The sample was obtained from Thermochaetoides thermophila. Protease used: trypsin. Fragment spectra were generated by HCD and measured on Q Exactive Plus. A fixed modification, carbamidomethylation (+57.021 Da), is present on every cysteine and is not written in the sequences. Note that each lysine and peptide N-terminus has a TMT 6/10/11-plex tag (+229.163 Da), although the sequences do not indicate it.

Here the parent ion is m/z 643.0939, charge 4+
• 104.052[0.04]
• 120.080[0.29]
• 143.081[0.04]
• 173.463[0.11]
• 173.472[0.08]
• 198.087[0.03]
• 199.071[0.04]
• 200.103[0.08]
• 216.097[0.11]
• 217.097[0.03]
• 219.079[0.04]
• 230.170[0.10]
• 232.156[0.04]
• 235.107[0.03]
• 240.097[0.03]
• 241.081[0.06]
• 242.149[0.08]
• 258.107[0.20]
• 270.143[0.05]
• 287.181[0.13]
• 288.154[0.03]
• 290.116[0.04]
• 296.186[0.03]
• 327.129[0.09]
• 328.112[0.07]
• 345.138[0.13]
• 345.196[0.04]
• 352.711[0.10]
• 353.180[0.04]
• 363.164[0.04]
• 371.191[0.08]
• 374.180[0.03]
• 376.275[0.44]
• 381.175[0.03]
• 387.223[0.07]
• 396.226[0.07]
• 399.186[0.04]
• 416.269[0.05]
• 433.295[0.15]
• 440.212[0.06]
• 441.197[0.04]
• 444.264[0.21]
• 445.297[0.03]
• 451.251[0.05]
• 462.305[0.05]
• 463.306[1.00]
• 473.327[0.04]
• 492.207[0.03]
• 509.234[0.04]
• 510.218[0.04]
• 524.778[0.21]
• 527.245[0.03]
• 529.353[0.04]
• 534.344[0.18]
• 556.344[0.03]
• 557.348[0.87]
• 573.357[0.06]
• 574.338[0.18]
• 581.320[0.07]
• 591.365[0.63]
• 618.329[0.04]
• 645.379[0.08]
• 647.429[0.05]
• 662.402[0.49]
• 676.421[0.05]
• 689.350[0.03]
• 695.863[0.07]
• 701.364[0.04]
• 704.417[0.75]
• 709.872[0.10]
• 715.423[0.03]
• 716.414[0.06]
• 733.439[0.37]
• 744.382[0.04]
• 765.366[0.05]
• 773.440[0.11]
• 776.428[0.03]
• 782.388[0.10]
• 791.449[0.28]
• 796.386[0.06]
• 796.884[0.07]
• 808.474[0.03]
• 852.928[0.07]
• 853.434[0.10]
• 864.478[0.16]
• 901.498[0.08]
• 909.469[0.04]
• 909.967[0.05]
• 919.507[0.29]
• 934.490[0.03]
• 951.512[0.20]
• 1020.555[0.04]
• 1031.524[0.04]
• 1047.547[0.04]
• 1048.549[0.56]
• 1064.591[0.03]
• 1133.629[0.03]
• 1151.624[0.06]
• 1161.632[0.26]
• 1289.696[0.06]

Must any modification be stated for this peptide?
No.

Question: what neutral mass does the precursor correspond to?
That works out to 2568.346 Da: (m/z − 1.00728) × 4.

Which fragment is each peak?
m/z 104.052: Imm-M
m/z 120.080: Imm-F
m/z 143.081: internal-AA
m/z 198.087: internal-SQ-H2O
m/z 200.103: internal-AQ
m/z 216.097: internal-SQ
m/z 217.097: internal-FS-H2O
m/z 219.079: internal-SM
m/z 230.170: tag ion
m/z 232.156: y2^2
m/z 235.107: internal-FS
m/z 240.097: internal-QE-H2O
m/z 242.149: internal-LQ
m/z 258.107: internal-QE
m/z 270.143: internal-SLS-H2O
m/z 287.181: y3-H2O^2
m/z 288.154: internal-SLS
m/z 290.116: internal-SMA
m/z 296.186: y3^2
m/z 327.129: internal-SQE-H2O
m/z 345.138: internal-SQE
m/z 345.196: b1
m/z 353.180: internal-QEL-H2O
m/z 363.164: internal-FSQ
m/z 371.191: internal-QEL
m/z 376.275: y1
m/z 416.269: a2
m/z 444.264: b2
m/z 445.297: y2-H2O
m/z 463.306: y2
m/z 492.207: internal-FSQE
m/z 529.353: a3
m/z 557.348: b3
m/z 573.357: y3-H2O
m/z 574.338: y3-NH3
m/z 591.365: y3
m/z 645.379: y4-NH3
m/z 662.402: y4
m/z 676.421: a4
m/z 695.863: y11-H2O^2
m/z 704.417: b4
m/z 715.423: y5-H2O
m/z 716.414: y5-NH3
m/z 733.439: y5
m/z 773.440: b5-H2O
m/z 791.449: b5
m/z 864.478: y6
m/z 901.498: b6-H2O
m/z 919.507: b6
m/z 934.490: y7-NH3
m/z 951.512: y7
m/z 1020.555: a7
m/z 1031.524: b7-NH3
m/z 1048.549: b7
m/z 1064.591: y8
m/z 1133.629: a8
m/z 1151.624: y9
m/z 1161.632: b8
m/z 1289.696: b9

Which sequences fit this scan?
DVIFSQELQESLSMAAQSK [0.99]